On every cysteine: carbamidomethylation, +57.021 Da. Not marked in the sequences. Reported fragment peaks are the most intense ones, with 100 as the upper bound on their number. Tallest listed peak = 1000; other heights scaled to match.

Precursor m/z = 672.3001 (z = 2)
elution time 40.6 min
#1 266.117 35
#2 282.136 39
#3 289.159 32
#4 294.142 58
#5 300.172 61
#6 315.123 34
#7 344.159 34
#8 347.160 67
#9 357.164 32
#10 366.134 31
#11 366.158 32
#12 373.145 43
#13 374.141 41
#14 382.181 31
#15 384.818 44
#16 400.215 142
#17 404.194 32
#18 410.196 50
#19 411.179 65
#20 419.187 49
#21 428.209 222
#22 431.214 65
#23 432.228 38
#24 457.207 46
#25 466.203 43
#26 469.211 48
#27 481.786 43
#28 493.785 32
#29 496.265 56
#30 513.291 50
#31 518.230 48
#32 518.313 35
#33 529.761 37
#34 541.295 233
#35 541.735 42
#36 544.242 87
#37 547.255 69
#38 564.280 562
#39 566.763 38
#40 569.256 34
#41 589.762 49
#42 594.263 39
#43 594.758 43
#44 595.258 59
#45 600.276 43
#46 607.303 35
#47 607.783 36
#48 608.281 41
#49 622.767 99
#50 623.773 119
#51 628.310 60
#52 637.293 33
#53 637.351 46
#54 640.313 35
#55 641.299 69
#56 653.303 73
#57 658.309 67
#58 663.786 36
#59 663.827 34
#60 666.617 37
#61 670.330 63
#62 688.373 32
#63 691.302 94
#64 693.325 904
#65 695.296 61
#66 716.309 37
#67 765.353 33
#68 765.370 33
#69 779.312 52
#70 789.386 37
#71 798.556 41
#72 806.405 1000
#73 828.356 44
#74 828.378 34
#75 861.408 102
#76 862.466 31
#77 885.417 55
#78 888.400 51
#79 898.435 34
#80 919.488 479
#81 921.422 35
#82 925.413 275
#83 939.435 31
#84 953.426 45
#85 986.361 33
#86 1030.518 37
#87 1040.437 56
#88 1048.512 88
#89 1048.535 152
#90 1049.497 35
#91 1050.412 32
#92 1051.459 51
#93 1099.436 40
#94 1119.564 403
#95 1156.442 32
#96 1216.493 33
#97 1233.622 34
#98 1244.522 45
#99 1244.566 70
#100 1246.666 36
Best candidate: VGFDPHFSYM(ox)K 90%
Modified residues: oxidation on M10; Precursor error: -11.9 ppm; Explained intensity: 12%; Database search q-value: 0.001; Residues whose order the peaks leave open: M10-K11
Explained peaks: y2 +M(ox)K = 294.142, y3 +Y = 457.207, y4 +S = 544.242, y5 +F = 691.302, y6 +H = 828.378, y7 +P = 925.413, y8 +D = 1040.437, y9^2+ +F = 594.263, y10 +G = 1244.522, y10^2+ = 622.767, b4 = 419.187, b6 +PH = 653.303, precursor-NH3^2+ = 663.786

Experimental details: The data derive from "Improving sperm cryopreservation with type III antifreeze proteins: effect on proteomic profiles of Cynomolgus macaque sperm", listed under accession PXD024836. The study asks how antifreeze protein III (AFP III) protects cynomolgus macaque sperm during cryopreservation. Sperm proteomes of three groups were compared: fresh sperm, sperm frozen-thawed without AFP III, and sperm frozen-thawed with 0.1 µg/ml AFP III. Enzyme: trypsin. Acquisition instrument: timsTOF Pro.